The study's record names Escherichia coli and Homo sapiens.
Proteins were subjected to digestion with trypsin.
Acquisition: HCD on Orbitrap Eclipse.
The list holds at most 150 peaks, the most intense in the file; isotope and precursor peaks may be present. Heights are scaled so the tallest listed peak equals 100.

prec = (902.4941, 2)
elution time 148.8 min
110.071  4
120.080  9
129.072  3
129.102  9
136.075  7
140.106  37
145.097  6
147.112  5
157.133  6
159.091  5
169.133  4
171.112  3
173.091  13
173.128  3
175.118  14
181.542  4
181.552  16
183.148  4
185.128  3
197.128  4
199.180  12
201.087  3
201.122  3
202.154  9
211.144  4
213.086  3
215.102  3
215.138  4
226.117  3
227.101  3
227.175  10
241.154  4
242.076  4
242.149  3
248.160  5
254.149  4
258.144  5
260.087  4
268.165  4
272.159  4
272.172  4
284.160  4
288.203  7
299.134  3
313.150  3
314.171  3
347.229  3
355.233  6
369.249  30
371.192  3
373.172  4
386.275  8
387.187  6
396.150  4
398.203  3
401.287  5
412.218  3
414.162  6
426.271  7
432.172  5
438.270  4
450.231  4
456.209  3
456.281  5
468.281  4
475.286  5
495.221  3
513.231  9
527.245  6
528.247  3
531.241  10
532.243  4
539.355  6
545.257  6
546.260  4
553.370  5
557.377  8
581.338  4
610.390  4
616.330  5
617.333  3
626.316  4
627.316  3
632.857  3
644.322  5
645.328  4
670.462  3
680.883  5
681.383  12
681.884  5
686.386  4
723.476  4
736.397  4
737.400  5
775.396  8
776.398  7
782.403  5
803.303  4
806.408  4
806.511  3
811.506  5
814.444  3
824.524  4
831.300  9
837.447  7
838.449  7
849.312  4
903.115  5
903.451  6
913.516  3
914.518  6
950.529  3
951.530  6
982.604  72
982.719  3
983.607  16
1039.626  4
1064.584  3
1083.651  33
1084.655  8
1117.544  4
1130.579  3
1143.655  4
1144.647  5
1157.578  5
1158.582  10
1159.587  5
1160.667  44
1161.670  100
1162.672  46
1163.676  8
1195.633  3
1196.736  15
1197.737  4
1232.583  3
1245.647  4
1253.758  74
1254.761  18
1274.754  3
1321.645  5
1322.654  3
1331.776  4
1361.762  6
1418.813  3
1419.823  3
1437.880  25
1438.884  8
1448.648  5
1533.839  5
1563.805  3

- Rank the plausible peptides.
    TAVDSGIPLLTNFQVTK [high, 99%]

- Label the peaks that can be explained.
  y1 = 147.112 | y2 = 248.160 | y3 = 347.229 | y4 = 475.286 | y6 = 736.397 | y7 = 837.447 | y8 = 950.529 | y10 = 1160.667 | b2 = 173.091 | b3 = 272.159 | b4 = 387.187 | b6 = 531.241 | b7 = 644.322 | y1-H2O = 129.102 | b3-H2O = 254.149 | b5-H2O = 456.209 | b6-H2O = 513.231 | b7-H2O = 626.316 | a2 = 145.097 | a7 = 616.330 | immonium F = 120.080 | b6 isotope = 532.243 | a7 isotope = 617.333 | y7 isotope = 838.449